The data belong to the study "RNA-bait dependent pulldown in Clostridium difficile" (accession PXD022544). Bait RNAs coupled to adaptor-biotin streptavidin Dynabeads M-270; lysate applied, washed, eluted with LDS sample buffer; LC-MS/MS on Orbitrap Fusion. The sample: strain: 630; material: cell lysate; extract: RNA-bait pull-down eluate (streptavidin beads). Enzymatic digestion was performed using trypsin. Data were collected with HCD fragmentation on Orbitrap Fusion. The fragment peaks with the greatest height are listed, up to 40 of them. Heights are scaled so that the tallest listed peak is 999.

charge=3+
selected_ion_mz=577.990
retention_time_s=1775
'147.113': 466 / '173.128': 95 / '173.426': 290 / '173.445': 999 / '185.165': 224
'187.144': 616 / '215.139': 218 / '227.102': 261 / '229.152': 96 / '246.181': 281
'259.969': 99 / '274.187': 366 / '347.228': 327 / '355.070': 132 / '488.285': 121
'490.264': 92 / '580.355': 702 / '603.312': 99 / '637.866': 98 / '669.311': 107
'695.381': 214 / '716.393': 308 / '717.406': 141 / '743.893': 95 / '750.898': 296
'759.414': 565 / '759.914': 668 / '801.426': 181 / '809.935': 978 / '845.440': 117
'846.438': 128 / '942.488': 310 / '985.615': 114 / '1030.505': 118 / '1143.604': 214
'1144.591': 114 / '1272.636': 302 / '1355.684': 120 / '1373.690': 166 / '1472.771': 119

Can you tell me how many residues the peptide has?
Number of residues: 15.

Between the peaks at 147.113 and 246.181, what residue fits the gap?
For a gap of 99.068, the match is valine (V), with residue mass 99.068.

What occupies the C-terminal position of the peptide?
Lysine (K)

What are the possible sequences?
ITQDDIRTTVLETVK
Match confidence: very high

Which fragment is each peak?
147.11: y1
187.14: a2
215.14: b2
229.15: y2-NH3
246.18: y2
347.23: y3
580.36: y10²⁺
637.87: y11²⁺
669.31: b6-NH3
695.38: y12²⁺
743.89: b13²⁺
750.90: y13-NH3²⁺
759.41: y13²⁺
759.91: y13²⁺ isotope
801.43: y14-NH3²⁺
809.94: y14²⁺
1143.60: b10
Likely interfering peptide: LVPEIDVDVR [z=2] - y2 274.19, y4 488.29, y5 603.31, y6 716.39, y7 845.44, y8 942.49